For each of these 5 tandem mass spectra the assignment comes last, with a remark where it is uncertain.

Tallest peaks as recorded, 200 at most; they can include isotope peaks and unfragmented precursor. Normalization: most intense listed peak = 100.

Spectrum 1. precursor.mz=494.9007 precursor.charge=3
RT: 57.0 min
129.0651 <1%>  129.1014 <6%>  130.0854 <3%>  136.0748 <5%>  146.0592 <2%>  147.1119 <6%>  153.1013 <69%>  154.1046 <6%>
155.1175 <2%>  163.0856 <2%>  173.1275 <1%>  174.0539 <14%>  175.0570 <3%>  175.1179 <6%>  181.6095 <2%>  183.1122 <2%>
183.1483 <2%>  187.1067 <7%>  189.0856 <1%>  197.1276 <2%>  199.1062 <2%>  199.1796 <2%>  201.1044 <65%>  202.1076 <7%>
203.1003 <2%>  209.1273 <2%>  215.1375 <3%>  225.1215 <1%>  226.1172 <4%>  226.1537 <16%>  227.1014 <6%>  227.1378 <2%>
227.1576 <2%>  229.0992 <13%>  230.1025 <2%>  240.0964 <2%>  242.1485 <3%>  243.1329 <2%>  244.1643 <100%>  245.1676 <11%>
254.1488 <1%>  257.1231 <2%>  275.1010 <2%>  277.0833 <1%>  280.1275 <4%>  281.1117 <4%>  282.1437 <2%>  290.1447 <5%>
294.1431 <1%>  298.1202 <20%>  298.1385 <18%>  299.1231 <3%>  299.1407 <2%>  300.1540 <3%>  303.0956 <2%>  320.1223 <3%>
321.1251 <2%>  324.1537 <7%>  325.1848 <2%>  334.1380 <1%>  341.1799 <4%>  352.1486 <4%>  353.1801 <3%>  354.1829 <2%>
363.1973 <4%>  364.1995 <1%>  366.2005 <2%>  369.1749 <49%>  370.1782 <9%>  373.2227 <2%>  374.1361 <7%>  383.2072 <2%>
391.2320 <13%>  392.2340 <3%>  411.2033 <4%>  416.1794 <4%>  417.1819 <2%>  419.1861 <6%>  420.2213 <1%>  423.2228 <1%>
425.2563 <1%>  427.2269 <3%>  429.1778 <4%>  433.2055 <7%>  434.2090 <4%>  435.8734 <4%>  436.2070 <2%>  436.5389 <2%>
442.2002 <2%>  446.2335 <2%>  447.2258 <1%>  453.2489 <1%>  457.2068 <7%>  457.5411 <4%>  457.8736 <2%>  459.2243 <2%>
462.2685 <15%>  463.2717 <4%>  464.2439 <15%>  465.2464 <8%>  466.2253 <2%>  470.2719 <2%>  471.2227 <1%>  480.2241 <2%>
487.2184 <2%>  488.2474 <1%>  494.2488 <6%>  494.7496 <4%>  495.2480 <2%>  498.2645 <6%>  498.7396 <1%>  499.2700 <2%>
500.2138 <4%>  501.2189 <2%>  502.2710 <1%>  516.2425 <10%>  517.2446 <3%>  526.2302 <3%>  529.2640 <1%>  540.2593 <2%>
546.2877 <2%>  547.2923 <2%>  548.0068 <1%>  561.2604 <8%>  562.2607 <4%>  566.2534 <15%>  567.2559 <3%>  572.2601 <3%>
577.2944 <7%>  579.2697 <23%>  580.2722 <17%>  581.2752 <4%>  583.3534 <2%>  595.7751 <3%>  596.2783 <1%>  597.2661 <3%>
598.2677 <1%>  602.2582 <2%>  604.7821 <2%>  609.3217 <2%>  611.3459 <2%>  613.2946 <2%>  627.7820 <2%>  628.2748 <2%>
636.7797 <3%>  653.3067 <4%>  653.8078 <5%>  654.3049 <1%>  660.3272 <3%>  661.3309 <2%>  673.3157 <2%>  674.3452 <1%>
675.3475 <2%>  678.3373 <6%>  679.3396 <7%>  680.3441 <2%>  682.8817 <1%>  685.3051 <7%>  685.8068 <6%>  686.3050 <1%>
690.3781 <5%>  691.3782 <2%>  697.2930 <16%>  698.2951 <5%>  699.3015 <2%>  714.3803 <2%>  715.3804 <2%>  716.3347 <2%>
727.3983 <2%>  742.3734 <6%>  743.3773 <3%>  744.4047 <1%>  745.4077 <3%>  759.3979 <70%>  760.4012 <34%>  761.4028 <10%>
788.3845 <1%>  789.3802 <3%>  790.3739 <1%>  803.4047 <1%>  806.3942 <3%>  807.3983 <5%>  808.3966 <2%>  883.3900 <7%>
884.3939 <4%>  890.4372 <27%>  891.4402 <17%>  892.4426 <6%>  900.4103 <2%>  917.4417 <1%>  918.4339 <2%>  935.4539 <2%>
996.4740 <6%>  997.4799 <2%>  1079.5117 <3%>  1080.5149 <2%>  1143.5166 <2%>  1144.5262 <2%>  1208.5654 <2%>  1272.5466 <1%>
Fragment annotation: 175.1179 is y(1) +R; 290.1447 is y(2) +D; 419.1861 is y(3) +E; 566.2534 is y(4) +F; 697.2930 is y(5) +M; 883.3900 is y(6) +K(cm); 442.2002 is y(6)++; 996.4740 is y(7) +L; 498.7396 is y(7)++; 1143.5166 is y(8) +M(ox); 572.2601 is y(8)++; 1272.5466 is y(9) +E; 636.7797 is y(9)++; 685.3051 is y(10)++ +P; 457.2068 is y(10)+++; 487.2184 is b(4); 917.4417 is b(7) +LK(cm)M; 459.2243 is b(7)++; 1079.5117 is y(8)-CH4SO; 540.2593 is y(8)-CH4SO++; 604.7821 is y(9)-CH4SO++; 653.3067 is y(10)-CH4SO++; 423.2228 is b(4)-CH4SO; 900.4103 is b(7)-NH3; 183.1483 is a(2); 457.5411 is y(10)+++ isotope; 457.8736 is y(10)+++ 2nd isotope; 567.2559 is y(4) isotope; 653.8078 is y(10)-CH4SO++ isotope; 654.3049 is y(10)-CH4SO++ 2nd isotope; 685.8068 is y(10)++ isotope; 686.3050 is y(10)++ 2nd isotope; 698.2951 is y(5) isotope; 699.3015 is y(5) 2nd isotope; 884.3939 is y(6) isotope; 997.4799 is y(7) isotope; 1080.5149 is y(8)-CH4SO isotope; 1144.5262 is y(8) isotope
Top candidate: LPEM(ox)LK(cm)MFEDR
ID confidence: toss-up
Precursor neutral mass: 1481.680 Da

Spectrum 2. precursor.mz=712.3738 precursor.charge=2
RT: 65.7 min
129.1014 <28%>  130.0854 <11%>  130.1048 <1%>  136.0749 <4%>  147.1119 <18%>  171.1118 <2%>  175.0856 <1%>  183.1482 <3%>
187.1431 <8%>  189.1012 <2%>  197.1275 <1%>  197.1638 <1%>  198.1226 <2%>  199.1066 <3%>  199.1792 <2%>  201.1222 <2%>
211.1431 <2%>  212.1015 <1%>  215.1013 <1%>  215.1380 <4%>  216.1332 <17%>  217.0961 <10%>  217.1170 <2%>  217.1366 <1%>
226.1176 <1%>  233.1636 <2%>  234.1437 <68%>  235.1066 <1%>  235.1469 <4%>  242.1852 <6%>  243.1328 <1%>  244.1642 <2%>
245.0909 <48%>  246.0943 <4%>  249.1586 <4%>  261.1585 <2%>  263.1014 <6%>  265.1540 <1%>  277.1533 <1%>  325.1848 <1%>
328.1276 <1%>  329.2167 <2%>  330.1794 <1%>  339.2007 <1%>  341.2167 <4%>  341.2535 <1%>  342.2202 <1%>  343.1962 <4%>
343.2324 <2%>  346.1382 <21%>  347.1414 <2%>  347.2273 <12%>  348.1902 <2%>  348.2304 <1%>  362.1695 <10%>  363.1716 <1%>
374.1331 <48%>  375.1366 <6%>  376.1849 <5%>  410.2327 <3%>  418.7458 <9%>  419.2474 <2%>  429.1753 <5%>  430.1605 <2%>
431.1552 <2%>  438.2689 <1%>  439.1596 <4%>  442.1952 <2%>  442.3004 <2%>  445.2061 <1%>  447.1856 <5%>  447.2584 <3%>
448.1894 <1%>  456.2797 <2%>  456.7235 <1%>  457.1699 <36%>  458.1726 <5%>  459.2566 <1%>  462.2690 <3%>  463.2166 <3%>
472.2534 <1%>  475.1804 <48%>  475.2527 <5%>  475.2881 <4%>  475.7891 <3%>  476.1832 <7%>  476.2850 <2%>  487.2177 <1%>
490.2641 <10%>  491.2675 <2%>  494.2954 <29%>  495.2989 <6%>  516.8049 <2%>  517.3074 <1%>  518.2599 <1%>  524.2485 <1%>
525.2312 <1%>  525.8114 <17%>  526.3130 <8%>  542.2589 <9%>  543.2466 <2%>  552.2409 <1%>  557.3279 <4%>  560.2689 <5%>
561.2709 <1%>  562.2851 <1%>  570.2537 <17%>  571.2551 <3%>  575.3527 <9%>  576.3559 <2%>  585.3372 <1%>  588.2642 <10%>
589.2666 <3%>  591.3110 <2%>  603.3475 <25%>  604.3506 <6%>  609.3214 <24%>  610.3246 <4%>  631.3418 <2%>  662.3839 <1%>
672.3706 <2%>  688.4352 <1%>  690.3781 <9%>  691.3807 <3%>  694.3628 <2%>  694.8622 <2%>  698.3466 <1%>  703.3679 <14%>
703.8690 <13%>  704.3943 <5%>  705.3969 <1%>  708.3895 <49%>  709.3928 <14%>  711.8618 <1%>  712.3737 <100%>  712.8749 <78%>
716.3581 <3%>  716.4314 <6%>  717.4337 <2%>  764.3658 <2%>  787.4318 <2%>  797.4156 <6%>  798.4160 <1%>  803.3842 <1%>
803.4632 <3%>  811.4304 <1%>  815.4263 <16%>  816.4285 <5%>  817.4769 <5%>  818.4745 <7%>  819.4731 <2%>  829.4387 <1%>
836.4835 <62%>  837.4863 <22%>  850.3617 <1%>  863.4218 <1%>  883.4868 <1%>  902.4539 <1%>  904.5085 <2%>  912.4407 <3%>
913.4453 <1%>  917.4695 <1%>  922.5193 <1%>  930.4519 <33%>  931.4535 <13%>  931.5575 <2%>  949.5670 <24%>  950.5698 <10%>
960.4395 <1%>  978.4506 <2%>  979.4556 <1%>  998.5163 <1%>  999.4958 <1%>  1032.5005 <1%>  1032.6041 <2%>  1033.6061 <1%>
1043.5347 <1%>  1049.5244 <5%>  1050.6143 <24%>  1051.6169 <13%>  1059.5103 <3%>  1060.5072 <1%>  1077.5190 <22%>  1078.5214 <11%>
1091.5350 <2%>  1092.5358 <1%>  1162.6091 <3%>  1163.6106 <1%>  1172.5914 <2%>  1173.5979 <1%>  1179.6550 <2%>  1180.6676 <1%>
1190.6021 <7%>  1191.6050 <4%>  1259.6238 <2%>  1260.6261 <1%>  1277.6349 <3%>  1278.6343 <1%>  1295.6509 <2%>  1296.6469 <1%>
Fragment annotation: 147.1119 is y(1) +K; 234.1437 is y(2) +S; 347.2273 is y(3) +L; 494.2954 is y(4) +F; 609.3214 is y(5) +D; 708.3895 is y(6) +V; 836.4835 is y(7) +K; 418.7458 is y(7)++; 949.5670 is y(8) +L; 475.2881 is y(8)++; 1050.6143 is y(9) +T; 525.8114 is y(9)++; 1179.6550 is y(10) +E; 245.0909 is b(2) +D(-h2o)F; 374.1331 is b(3) +E; 475.1804 is b(4) +T; 588.2642 is b(5) +L; 716.3581 is b(6) +K; 815.4263 is b(7) +V; 930.4519 is b(8) +D; 1077.5190 is b(9) +F; 1190.6021 is b(10) +L; 1277.6349 is b(11) +S; 129.1014 is y(1)-H2O; 130.0854 is y(1)-NH3; 216.1332 is y(2)-H2O; 217.1170 is y(2)-NH3; 329.2167 is y(3)-H2O; 476.2850 is y(4)-H2O; 591.3110 is y(5)-H2O; 690.3781 is y(6)-H2O; 818.4745 is y(7)-H2O; 410.2327 is y(7)-NH3++; 931.5575 is y(8)-H2O; 1032.6041 is y(9)-H2O; 516.8049 is y(9)-H2O++; 457.1699 is b(4)-H2O; 570.2537 is b(5)-H2O; 698.3466 is b(6)-H2O; 797.4156 is b(7)-H2O; 912.4407 is b(8)-H2O; 456.7235 is b(8)-H2O++; 1059.5103 is b(9)-H2O; 1172.5914 is b(10)-H2O; 1259.6238 is b(11)-H2O; 217.0961 is a(2); 346.1382 is a(3); 447.1856 is a(4); 560.2689 is a(5); 787.4318 is a(7); 902.4539 is a(8); 1049.5244 is a(9); 1162.6091 is a(10); 703.3679 is precursor-H2O++; 712.3737 is precursor++; 187.1431 is internal-TL-CO; 197.1275 is internal-TL-H2O; 201.1222 is internal-LS; 215.1013 is internal-VD; 215.1380 is internal-TL; 233.1636 is internal-FL-CO; 235.1066 is internal-DF-CO; 242.1852 is internal-LK; 261.1585 is internal-FL; 263.1014 is internal-DF; 330.1794 is internal-FLS-H2O; 341.2535 is internal-LKV; 343.1962 is internal-KVD; 343.2324 is internal-TLK; 348.1902 is internal-FLS; 362.1695 is internal-VDF; 376.1849 is internal-DFL; 442.3004 is internal-TLKV; 456.2797 is internal-LKVD; 463.2166 is internal-DFLS; 475.2527 is internal-VDFL; 490.2641 is internal-KVDF; 130.1048 is y(1)-H2O isotope; 217.1366 is y(2)-H2O isotope; 235.1469 is y(2) isotope; 246.0943 is b(2) isotope; 347.1414 is a(3) isotope; 348.2304 is y(3) isotope; 363.1716 is internal-VDF isotope; 375.1366 is b(3) isotope; 419.2474 is y(7)++ isotope; 448.1894 is a(4) isotope; 458.1726 is b(4)-H2O isotope; 475.7891 is y(8)++ isotope; 491.2675 is internal-KVDF isotope; 495.2989 is y(4) isotope; 517.3074 is y(9)-H2O++ isotope; 526.3130 is y(9)++ isotope; 561.2709 is a(5) isotope; 571.2551 is b(5)-H2O isotope; 589.2666 is b(5) isotope; 610.3246 is y(5) isotope; 691.3807 is y(6)-H2O isotope; 703.8690 is precursor-H2O++ isotope; 709.3928 is y(6) isotope; 712.8749 is precursor++ isotope; 798.4160 is b(7)-H2O isotope; 816.4285 is b(7) isotope; 819.4731 is y(7)-H2O isotope; 837.4863 is y(7) isotope; 913.4453 is b(8)-H2O isotope; 931.4535 is b(8) isotope; 950.5698 is y(8) isotope; 1033.6061 is y(9)-H2O isotope; 1051.6169 is y(9) isotope; 1060.5072 is b(9)-H2O isotope; 1078.5214 is b(9) isotope; 1163.6106 is a(10) isotope; 1173.5979 is b(10)-H2O isotope; 1180.6676 is y(10) isotope; 1191.6050 is b(10) isotope; 1260.6261 is b(11)-H2O isotope; 1278.6343 is b(11) isotope
Top candidate: D(-h2o)FETLKVDFLSK
ID confidence: very likely
Precursor error: -4.5 ppm
Precursor neutral mass: 1422.733 Da

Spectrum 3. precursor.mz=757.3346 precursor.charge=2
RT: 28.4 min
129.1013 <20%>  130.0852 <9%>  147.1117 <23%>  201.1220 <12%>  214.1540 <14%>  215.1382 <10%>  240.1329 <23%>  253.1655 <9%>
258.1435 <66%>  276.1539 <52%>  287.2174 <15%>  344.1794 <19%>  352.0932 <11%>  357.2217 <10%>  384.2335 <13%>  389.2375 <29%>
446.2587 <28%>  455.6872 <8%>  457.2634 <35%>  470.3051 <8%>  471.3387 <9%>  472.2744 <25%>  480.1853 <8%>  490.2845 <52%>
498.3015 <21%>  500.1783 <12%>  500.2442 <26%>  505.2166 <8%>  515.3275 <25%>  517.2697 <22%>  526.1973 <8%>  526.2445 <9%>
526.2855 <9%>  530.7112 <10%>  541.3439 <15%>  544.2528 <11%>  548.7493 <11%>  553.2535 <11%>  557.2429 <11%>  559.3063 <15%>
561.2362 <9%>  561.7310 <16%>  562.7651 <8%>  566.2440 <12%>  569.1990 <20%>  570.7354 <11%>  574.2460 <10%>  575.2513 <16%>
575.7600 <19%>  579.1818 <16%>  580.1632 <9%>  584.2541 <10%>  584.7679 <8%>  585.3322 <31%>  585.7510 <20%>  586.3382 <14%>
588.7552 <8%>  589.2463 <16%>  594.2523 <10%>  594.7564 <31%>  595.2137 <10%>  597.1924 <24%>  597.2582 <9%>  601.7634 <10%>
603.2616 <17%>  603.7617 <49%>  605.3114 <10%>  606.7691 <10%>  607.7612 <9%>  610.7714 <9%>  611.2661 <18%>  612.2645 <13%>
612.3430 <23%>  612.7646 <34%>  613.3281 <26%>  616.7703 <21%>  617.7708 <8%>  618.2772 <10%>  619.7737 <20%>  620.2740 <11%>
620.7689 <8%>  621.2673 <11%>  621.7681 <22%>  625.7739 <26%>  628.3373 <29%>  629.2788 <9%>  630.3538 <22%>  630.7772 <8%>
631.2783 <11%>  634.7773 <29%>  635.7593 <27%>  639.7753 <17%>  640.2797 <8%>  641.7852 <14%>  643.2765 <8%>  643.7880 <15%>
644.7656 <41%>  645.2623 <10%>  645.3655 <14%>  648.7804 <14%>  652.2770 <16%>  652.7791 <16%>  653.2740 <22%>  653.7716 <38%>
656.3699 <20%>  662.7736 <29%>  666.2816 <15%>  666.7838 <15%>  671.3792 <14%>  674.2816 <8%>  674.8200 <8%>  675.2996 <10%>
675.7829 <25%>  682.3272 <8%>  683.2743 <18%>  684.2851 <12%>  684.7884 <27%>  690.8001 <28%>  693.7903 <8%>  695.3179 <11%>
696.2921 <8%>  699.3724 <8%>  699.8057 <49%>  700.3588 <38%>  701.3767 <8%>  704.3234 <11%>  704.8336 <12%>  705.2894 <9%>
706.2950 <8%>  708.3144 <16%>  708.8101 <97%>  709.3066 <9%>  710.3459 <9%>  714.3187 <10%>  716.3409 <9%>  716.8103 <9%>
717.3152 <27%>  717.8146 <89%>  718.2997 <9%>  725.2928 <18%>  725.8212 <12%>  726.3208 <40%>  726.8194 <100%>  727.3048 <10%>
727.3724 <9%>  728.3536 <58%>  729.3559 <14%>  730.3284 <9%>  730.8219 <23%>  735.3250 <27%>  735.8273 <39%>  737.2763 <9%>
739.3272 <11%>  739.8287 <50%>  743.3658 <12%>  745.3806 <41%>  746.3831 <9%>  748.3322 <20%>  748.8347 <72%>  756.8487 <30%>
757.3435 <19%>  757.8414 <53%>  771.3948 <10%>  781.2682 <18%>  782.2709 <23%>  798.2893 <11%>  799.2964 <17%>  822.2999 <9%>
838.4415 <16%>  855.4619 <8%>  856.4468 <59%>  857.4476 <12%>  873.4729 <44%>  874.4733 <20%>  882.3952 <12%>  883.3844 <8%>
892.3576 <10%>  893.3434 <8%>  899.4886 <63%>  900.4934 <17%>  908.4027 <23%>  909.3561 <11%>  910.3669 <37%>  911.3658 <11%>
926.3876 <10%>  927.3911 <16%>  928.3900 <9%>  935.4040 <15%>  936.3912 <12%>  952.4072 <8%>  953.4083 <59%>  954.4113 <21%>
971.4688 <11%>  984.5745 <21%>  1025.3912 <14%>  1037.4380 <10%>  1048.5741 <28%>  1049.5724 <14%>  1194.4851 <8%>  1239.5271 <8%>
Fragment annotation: 147.1117 is y(1) +K; 276.1539 is y(2) +E; 389.2375 is y(3) +I; 490.2845 is y(4) +T; 605.3114 is y(5) +D; 643.2765 is y(10)++; 498.3015 is b(4); 613.3281 is b(5) +D; 781.2682 is b(6) +D(fe); 909.3561 is b(7) +K; 129.1013 is y(1)-H2O; 130.0852 is y(1)-NH3; 258.1435 is y(2)-H2O; 472.2744 is y(4)-H2O; 500.1783 is y(8)-NH3++; 201.1220 is a(2); 470.3051 is a(4); 585.3322 is a(5); 748.3322 is precursor-H2O++; 586.3382 is a(5) isotope
Top candidate: LDLRDDKDTIEK with an iron(III) ion in place of three protons (+52.911 Da); the site is not settled
ID confidence: likely
Precursor neutral mass: 1512.655 Da

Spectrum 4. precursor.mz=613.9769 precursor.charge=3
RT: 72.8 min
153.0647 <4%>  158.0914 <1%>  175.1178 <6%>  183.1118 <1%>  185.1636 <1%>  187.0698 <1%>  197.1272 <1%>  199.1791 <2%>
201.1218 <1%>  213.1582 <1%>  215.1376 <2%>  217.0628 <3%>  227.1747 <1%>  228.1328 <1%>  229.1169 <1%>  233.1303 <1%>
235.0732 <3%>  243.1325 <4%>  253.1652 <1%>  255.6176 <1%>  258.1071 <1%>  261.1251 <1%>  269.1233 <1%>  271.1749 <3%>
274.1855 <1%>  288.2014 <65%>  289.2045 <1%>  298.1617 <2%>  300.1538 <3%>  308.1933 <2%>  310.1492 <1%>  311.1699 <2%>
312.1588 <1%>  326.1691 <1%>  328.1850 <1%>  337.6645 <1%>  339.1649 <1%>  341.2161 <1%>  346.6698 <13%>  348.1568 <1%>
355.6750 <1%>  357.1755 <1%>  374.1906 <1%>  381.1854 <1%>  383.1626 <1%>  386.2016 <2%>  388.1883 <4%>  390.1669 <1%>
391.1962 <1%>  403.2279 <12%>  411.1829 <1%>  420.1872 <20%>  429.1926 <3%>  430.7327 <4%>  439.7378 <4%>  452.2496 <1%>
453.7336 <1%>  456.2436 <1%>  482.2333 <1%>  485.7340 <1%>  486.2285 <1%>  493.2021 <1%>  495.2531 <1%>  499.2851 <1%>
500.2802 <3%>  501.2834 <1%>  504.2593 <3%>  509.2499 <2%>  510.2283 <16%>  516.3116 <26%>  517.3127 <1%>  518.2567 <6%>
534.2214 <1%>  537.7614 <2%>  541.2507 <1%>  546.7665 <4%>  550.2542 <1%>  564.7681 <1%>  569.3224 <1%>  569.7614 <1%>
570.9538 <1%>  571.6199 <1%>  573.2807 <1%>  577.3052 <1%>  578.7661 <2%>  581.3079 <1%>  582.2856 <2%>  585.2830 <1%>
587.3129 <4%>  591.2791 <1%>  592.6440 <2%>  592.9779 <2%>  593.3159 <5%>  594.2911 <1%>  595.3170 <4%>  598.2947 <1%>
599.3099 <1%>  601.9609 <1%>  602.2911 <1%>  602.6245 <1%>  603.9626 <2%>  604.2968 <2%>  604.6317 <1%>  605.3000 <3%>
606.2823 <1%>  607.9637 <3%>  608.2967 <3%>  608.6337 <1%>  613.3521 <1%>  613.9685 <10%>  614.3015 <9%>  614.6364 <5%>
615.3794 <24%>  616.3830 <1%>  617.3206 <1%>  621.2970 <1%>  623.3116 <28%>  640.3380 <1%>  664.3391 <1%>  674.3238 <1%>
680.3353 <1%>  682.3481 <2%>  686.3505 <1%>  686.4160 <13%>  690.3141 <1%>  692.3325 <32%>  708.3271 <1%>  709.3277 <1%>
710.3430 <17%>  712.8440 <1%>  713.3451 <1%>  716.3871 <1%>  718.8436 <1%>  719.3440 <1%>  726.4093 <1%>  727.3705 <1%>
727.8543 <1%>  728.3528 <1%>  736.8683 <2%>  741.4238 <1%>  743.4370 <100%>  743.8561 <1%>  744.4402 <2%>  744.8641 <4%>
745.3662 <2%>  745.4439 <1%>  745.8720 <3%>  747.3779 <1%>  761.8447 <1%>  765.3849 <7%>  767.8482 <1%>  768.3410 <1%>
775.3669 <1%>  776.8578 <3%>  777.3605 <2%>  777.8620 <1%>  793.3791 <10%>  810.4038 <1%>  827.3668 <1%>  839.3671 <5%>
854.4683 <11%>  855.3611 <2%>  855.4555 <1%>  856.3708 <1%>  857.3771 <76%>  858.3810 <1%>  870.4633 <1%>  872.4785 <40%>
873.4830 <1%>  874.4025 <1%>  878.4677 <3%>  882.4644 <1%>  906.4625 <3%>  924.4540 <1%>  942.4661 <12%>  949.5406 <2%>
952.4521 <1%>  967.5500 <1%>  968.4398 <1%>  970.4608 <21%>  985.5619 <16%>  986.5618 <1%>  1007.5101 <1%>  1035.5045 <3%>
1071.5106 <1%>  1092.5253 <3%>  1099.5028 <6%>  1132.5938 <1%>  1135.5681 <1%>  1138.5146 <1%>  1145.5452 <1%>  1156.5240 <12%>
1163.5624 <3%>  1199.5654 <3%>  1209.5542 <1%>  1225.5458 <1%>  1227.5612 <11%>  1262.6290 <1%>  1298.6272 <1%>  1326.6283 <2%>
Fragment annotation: 175.1178 is y(1) +R; 288.2014 is y(2) +I; 403.2279 is y(3) +D; 516.3116 is y(4) +L; 308.1933 is y(5)++ +V; 686.4160 is y(6) +A; 743.4370 is y(7) +G; 872.4785 is y(8) +E; 985.5619 is y(9) +L; 1132.5938 is y(10) +M(ox); 621.2970 is b(5); 708.3271 is b(6) +S; 855.3611 is b(7) +M(ox); 968.4398 is b(8) +L; 1225.5458 is b(11) +EGA; 719.3440 is b(13)++ +VL; 776.8578 is b(14)++ +D; 158.0914 is y(1)-NH3; 271.1749 is y(2)-NH3; 386.2016 is y(3)-NH3; 499.2851 is y(4)-NH3; 726.4093 is y(7)-NH3; 854.4683 is y(8)-H2O; 855.4555 is y(8)-NH3; 967.5500 is y(9)-H2O; 690.3141 is b(6)-H2O; 710.3430 is b(13)-H2O++; 827.3668 is a(7); 592.6440 is precursor-CH4SO+++; 183.1118 is internal-IS-H2O; 185.1636 is internal-VL-CO; 187.0698 is internal-EG; 201.1218 is internal-IS; 213.1582 is internal-VL; 215.1376 is internal-EI-CO; 217.0628 is internal-SM(ox)-H2O; 228.1328 is internal-GAV; 229.1169 is internal-LD; 233.1303 is internal-M(ox)L-CO; 235.0732 is internal-SM(ox); 243.1325 is internal-EI; 258.1071 is internal-EGA; 261.1251 is internal-M(ox)L; 300.1538 is internal-LEG; 328.1850 is internal-VLD; 341.2161 is internal-GAVL; 348.1568 is internal-ISM(ox); 357.1755 is internal-EGAV; 390.1669 is internal-M(ox)LE; 289.2045 is y(2) isotope; 517.3127 is y(4) isotope; 592.9779 is precursor-CH4SO+++ isotope; 709.3277 is b(6) isotope; 744.4402 is y(7) isotope; 745.4439 is y(7) 2nd isotope; 777.3605 is b(14)++ isotope; 777.8620 is b(14)++ 2nd isotope; 856.3708 is b(7) isotope; 873.4830 is y(8) isotope; 986.5618 is y(9) isotope
Top candidate: ERAEISM(ox)LEGAVLDIR and a sodium ion in place of a proton (+21.982 Da), position not fixed by the fragments
ID confidence: very likely
Precursor neutral mass: 1838.909 Da

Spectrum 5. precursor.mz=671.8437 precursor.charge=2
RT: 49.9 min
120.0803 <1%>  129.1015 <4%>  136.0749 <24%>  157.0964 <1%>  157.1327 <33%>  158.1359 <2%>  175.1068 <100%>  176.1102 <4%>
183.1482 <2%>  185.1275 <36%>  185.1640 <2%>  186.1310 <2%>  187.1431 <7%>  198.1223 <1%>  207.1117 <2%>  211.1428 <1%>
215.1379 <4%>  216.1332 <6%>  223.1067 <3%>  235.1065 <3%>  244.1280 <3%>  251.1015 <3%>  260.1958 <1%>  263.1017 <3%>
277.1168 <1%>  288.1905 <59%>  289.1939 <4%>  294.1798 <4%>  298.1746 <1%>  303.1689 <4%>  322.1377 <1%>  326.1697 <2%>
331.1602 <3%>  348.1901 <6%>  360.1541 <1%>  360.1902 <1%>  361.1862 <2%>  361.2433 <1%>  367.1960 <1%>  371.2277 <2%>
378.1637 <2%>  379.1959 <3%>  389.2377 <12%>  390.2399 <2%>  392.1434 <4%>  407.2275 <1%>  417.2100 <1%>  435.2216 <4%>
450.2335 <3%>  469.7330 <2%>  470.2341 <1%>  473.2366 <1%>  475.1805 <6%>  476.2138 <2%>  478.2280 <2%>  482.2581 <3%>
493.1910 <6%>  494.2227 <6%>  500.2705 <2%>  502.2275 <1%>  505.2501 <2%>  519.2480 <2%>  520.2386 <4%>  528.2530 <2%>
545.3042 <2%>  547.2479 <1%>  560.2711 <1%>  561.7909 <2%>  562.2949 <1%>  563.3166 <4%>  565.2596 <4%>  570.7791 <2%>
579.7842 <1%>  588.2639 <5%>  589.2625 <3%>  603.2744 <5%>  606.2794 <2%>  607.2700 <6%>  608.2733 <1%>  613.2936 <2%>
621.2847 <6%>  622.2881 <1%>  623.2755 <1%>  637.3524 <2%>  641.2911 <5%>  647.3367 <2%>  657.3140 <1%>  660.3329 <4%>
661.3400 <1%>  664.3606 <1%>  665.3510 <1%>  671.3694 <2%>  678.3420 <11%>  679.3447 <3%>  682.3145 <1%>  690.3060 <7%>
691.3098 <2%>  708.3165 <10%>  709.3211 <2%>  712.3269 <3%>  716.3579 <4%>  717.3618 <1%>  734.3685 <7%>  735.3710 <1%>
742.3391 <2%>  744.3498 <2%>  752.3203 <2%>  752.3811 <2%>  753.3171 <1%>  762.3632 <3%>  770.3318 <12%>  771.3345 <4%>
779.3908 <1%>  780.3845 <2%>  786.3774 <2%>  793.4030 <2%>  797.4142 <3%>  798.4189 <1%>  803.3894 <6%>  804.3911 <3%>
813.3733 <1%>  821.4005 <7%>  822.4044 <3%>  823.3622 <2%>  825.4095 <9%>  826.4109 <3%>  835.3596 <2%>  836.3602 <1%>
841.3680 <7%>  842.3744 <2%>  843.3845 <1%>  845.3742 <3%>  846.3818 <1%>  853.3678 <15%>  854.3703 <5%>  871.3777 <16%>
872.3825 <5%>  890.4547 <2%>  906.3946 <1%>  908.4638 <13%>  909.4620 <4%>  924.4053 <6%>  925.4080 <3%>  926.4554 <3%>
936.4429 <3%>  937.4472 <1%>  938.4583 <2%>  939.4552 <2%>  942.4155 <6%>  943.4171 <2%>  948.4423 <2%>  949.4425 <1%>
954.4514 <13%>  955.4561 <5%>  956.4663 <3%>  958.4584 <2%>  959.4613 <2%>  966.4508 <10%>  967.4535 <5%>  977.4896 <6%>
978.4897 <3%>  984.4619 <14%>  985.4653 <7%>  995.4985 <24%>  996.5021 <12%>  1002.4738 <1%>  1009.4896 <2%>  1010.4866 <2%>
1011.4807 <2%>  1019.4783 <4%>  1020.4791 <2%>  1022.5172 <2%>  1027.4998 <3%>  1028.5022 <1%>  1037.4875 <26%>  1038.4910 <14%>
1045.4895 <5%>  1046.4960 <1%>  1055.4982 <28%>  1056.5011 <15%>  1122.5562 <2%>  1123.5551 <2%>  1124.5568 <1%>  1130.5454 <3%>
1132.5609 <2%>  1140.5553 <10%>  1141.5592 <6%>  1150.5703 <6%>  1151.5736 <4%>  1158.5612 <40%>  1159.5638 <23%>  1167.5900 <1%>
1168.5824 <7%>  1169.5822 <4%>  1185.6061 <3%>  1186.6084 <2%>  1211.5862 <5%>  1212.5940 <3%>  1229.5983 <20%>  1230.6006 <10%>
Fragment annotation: none made
Top candidate: no reliable match
Precursor neutral mass: 1341.673 Da

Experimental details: Sampled organism(s): Mus musculus. Sample details: material: neutrophils; treatment: fMLP; bait GST-Rac1-G15A; extract: GST-Rac1-G15A pull-down, high-pH reversed-phase fractions. The proteins underwent trypsin digestion. Which instrument and fragmentation? Orbitrap Fusion Lumos and HCD.